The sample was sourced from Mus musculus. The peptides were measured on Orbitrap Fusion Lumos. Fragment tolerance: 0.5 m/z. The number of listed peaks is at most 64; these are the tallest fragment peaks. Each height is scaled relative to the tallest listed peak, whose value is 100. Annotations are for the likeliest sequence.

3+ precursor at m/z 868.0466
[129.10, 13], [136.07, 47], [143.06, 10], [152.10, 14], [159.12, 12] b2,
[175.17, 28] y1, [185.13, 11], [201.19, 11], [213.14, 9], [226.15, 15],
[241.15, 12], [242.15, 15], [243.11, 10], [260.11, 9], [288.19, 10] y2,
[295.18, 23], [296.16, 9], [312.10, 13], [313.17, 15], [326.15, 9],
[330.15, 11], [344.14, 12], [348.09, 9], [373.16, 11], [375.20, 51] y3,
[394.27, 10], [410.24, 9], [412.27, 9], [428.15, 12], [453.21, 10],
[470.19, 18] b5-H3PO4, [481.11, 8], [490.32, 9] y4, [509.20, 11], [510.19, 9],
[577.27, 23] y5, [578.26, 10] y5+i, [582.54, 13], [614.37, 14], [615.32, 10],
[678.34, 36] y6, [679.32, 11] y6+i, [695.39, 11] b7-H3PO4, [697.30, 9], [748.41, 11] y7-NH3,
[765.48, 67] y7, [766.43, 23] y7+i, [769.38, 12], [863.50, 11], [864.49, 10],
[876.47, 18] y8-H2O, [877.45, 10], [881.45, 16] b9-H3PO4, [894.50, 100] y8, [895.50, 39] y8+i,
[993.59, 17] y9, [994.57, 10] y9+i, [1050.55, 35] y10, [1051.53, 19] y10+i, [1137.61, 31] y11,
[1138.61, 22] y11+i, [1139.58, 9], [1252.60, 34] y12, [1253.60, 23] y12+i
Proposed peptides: {"SANQS(+79.97)PQSVGGSGIDSGVESTSDSLR": "85%", "S(+79.97)ANQSPQSVGGSGIDSGVESTSDSLR": "10%"}
The peaks do not settle the modification site.
Modifications: phosphorylation on S5
Monoisotopic mass: 2601.1192 Da
Precursor mass error: -0.5 ppm
Share of listed intensity explained: 60%
Bond coverage: 13 of 25
Protein: Phosphatidate phosphatase LPIN1 (Lpin1, Q91ZP3)
Location: 468-493
Precursor neutral mass: 2601.118 Da